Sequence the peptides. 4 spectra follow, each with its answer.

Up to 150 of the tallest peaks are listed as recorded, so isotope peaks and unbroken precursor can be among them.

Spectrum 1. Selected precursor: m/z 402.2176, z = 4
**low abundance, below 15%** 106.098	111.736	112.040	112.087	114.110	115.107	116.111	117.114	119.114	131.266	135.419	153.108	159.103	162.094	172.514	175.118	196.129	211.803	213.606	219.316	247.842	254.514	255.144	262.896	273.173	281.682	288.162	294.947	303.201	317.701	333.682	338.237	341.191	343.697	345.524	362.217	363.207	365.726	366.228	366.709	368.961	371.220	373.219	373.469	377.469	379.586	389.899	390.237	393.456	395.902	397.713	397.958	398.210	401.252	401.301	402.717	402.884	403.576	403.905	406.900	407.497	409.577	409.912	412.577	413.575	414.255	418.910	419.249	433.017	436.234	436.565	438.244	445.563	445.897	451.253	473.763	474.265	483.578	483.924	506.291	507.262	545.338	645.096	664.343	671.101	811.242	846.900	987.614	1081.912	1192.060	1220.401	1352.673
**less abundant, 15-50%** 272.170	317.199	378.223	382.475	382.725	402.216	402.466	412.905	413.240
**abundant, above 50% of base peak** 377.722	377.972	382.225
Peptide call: [iTRAQ8plex]-TRAPPPSRS[Phospho]PR (confidence 98%)
Fragment ions: prec-H3PO4++++ 377.722, prec-H3PO4++++ iso1 377.972, y(2) 272.170, prec++++ 402.216, b(3)++ 317.199, prec++++ iso1 402.466, prec-H3PO4++++ iso2 378.223, b(9)+++ 445.563, b(8)+++ 389.899, prec++++ iso2 402.717, y(1) 175.118, b(2)++ 281.682, b(9)+++ iso1 445.897, b(4)++ 365.726, b(3)++ iso1 317.701, y(8)-H3PO4++ 438.244, y(2) iso1 273.173, reporter ion 115.107, b(8)+++ iso1 390.237, prec-H2O++++ 397.713, y(2)-NH3 255.144, y(9)-H3PO4++ 473.763, b(7)++ 506.291, reporter ion 116.111, reporter ion 117.114, b(5)++ 414.255, reporter ion 114.110, prec-NH3++++ iso1 398.210, y(3)-H3PO4 341.191, b(4)++ iso1 366.228, y(9)-H3PO4++ iso1 474.265, reporter ion 119.114, R-NH3 immonium 112.087, b(2)-NH3 545.338, prec-NH3++++ 397.958

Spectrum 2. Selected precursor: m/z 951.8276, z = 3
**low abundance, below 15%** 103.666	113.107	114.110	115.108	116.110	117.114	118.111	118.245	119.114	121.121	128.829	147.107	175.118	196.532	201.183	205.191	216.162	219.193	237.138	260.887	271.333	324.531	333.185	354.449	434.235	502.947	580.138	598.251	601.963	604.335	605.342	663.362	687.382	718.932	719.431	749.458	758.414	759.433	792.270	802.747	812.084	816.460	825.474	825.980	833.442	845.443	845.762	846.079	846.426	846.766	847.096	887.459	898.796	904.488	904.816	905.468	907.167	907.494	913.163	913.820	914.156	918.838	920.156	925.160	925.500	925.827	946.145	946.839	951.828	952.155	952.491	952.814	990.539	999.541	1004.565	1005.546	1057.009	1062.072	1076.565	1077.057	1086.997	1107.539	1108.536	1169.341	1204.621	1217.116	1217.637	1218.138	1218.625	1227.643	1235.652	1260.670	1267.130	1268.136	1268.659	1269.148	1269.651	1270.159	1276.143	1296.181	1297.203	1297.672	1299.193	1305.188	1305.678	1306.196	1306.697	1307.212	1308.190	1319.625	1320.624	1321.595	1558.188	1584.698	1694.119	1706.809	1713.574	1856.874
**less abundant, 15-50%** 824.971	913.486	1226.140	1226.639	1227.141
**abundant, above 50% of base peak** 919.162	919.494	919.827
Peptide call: [iTRAQ8plex]-SRDLVEK[iTRAQ8plex]PDGYEAT[Phospho]GLTGTR (confidence 99%)
Fragment ions: prec-H3PO4+++ iso1 919.494, prec-H3PO4+++ iso2 919.827, prec-H3PO4+++ 919.162, b(9)++ 824.971, b(9)++ iso1 825.474, prec-H3PO4+++ iso3 920.156, b(7)++ 718.932, y(11)-H3PO4 1107.539, y(6) 604.335, reporter ion 117.114, reporter ion 121.121, reporter ion 114.110, b(7)++ iso1 719.431, reporter ion 113.107, y(13)-H3PO4 1319.625, b(6) 1004.565, y(13)-H3PO4 iso1 1320.624, reporter ion 116.110, y(11)-H3PO4 iso1 1108.536, prec-NH3+++ 946.145, b(3) 663.362, reporter ion 119.114, y(1) 175.118, y(8)-H3PO4 758.414, b(14)-H3PO4++ 1076.565, reporter ion 115.108, reporter ion 118.111, y(6) iso1 605.342, y(4) 434.235, b(9)++ iso2 825.980, b(12)++ 999.541, y(3) 333.185, b(14)-H3PO4++ iso1 1077.057, y(9)-H3PO4 887.459, b(9)-NH3++ 816.460, y(7)-H3PO4 687.382, b(12)-H2O++ 990.539, b(4)-NH3 759.433

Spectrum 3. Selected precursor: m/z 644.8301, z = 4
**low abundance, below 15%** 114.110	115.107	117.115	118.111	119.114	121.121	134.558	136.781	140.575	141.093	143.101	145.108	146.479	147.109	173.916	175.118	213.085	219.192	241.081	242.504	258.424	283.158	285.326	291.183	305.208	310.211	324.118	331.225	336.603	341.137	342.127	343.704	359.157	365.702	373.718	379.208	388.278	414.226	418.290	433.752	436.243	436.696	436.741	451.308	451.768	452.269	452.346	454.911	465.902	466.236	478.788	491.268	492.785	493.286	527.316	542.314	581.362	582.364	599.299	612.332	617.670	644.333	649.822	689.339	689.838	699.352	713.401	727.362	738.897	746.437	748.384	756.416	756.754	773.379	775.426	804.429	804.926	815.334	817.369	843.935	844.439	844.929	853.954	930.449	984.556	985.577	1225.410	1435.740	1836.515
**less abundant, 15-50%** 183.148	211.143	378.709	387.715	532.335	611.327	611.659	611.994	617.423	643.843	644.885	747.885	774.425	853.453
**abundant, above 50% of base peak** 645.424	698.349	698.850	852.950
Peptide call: [Acetyl]-S[Phospho]ETK[iTRAQ8plex]PLVPTTDDAVDHLRR (confidence 85%); or [Acetyl]-SET[Phospho]K[iTRAQ8plex]PLVPTTDDAVDHLRR (confidence 15%)
Fragment ions (top candidate): y(12)++ 698.349, y(12)++ iso1 698.850, y(15)++ 852.950, y(15)++ iso1 853.453, internal PL 211.143, b(4)-H3PO4++ 387.715, b(4)-H3PO4 774.425, y(13)++ 747.885, internal PL-CO 183.148, y(12)+++ 465.902, y(4) 581.362, y(15)++ iso2 853.954, y(13)++ iso1 748.384, y(12)-NH3++ 689.838, b(5)-H3PO4++ 436.243, b(2)-H3PO4 241.081, y(12)++ iso2 699.352, internal PLV 310.211, y(14)++ 804.429, y(11)++ 649.822, y(12)-H2O++ 689.339, y(1) 175.118, y(15)-NH3++ 844.439, b(3)-H3PO4 342.127, b(6)-H3PO4 984.556, reporter ion 118.111, y(8)++ 491.268, b(4)-H3PO4 iso1 775.426, y(14)++ iso1 804.926, y(7)++ 433.752, reporter ion 114.110, b(6)-H3PO4++ 492.785, y(15)-H2O++ 843.935, reporter ion 121.121, y(12)+++ iso1 466.236, y(4) iso1 582.364, b(5)-H3PO4++ iso1 436.741, y(10)++ 599.299, reporter ion 119.114, b(7)-H3PO4++ 542.314, reporter ion 115.107, b(6)-H3PO4++ iso1 493.286, reporter ion 117.115, y(4)++ 291.183

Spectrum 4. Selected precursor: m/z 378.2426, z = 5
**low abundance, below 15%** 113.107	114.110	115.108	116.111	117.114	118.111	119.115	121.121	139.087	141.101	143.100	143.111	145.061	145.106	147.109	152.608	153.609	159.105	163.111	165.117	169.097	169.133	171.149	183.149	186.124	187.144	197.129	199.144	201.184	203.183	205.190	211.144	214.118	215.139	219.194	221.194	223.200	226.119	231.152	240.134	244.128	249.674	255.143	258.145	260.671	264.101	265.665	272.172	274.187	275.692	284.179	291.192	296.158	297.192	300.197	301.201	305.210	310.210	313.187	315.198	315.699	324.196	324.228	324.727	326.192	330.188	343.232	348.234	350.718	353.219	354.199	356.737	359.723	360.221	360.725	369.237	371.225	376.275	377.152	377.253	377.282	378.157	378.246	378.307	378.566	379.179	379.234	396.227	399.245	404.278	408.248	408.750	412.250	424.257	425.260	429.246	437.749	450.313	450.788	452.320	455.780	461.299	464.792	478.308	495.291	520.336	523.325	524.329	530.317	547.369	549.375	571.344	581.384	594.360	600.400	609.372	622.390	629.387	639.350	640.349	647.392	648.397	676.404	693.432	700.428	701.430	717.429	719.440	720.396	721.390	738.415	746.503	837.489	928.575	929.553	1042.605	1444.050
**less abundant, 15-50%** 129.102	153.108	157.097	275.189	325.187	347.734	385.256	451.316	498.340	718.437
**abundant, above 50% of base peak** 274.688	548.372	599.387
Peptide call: [iTRAQ8plex]-VGSVAPINVVVPK[iTRAQ8plex] (confidence 99%)
Fragment ions: y(2)++ 274.688, y(2) 548.372, y(1) 451.316, b(5) 718.437, internal PIN 325.187, y(2)++ iso1 275.189, b(4) 647.392, tag ion 305.210, b(1) 404.278, y(2) iso1 549.375, internal SVA 258.145, internal NVV 313.187, b(3)-H2O 530.317, b(5)-H2O 700.428, reporter ion 121.121, b(2) 461.299, b(5) iso1 719.440, reporter ion 113.107, y(3)++ 324.228, reporter ion 114.110, reporter ion 119.115, internal PINVV 523.325, internal GSV-H2O 226.119, reporter ion 118.111, reporter ion 117.114, internal SVA-H2O 240.134, b(7) 928.575, reporter ion 116.111, y(4) 746.503, y(1) iso1 452.320, b(4) iso1 648.397, internal PIN iso1 326.192, b(4)-H2O 629.387, internal GSV 244.128, reporter ion 115.108, b(8) 1042.605, y(2)++ iso2 275.692, b(5)-H2O iso1 701.430, internal PINVV iso1 524.329, internal PINVVV 622.390, a(3) 520.336, y(3)++ iso1 324.727

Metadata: The sample was obtained from Phaeodactylum tricornutum. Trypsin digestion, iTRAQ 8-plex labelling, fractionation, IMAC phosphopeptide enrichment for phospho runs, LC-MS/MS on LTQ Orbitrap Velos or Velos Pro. Digestion: trypsin. Instrument | LTQ Orbitrap Velos.